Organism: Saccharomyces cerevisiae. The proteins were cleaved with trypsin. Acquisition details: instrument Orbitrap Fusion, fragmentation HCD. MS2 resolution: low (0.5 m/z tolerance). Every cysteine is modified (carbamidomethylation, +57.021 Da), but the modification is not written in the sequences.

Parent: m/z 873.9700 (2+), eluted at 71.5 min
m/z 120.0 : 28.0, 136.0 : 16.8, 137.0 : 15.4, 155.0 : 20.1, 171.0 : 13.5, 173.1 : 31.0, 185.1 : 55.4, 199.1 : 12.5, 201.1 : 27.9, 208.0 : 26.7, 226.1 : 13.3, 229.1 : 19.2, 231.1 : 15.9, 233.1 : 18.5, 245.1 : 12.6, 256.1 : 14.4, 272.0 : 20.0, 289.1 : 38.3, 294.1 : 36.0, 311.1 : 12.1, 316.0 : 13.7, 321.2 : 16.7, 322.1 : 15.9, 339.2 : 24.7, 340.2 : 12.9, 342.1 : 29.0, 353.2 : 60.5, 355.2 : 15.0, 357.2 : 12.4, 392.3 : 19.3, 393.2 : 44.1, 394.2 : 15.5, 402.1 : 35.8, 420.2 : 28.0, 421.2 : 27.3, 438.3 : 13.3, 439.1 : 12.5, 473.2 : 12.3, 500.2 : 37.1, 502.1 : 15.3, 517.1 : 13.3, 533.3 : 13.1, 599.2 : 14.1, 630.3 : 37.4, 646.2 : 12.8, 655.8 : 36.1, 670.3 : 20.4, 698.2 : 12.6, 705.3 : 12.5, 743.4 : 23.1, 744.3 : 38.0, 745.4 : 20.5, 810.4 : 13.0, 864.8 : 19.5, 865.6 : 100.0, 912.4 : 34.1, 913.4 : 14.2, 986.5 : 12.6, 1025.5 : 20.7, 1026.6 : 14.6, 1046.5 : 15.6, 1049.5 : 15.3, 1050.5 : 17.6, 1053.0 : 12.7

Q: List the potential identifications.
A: QPLVPYSFAPFFPTK[+8.0142]
Estimated probability: 99%

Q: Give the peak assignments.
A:
| m/z | ion |
|---|---|
| 120.0 | F immonium |
| 136.0 | Y immonium |
| 155.0 | y(1) |
| 208.0 | b(2)-H2O |
| 226.1 | b(2) |
| 256.1 | y(2) |
| 311.1 | a(3) |
| 321.2 | b(3)-H2O |
| 339.2 | b(3) |
| 353.2 | y(3) |
| 420.2 | b(4)-H2O |
| 438.3 | b(4) |
| 500.2 | y(4) |
| 630.3 | y(5)-NH3 |
| 655.8 | y(11)++ |
| 670.3 | a(6) |
| 744.3 | y(6) |
| 745.4 | y(6) M+1 |
| 986.5 | b(9)-NH3 |
| 1049.5 | y(9) |